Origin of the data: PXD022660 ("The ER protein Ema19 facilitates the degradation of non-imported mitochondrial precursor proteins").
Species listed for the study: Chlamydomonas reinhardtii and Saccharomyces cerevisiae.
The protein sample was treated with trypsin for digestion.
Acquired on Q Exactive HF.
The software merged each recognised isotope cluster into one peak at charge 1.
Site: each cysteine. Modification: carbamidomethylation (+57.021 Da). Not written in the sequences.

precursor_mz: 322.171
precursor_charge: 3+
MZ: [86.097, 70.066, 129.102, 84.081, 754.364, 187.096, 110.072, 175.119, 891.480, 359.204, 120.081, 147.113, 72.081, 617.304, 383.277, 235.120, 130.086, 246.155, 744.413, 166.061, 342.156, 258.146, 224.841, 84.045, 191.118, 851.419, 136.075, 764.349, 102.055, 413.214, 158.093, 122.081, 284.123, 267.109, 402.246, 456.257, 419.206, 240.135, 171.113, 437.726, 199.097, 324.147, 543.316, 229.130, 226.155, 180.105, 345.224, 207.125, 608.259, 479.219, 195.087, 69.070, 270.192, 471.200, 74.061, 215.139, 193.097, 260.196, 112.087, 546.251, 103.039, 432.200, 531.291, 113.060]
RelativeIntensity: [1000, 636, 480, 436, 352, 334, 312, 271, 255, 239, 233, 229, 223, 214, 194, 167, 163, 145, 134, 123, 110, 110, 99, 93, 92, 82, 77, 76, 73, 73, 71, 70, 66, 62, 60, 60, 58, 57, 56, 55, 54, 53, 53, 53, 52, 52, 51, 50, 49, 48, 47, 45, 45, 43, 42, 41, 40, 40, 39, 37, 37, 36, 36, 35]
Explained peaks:
70.066,immonium P
74.061,y1++
84.045,immonium E-H2O
84.081,immonium K-NH3
86.097,immonium L/I
102.055,immonium E
110.072,immonium H
120.081,immonium F
129.102,y1-H2O
130.086,y1-NH3
147.113,y1
258.146,y2-H2O
342.156,internal HGF
413.214,y3
471.200,internal GFHE
617.304,y5
754.364,y6
851.419,y7
Suggested sequence: LPHGFHEK [near certain]
Modifications: none
Molecular formula: C45H65N13O11
Calculated mass: 963.4926 Da
Matched intensity: 54%
Protein match: Ribosome biogenesis protein 15 (NOP15, P53927)
Species: Saccharomyces cerevisiae
Observed mass: 963.491 Da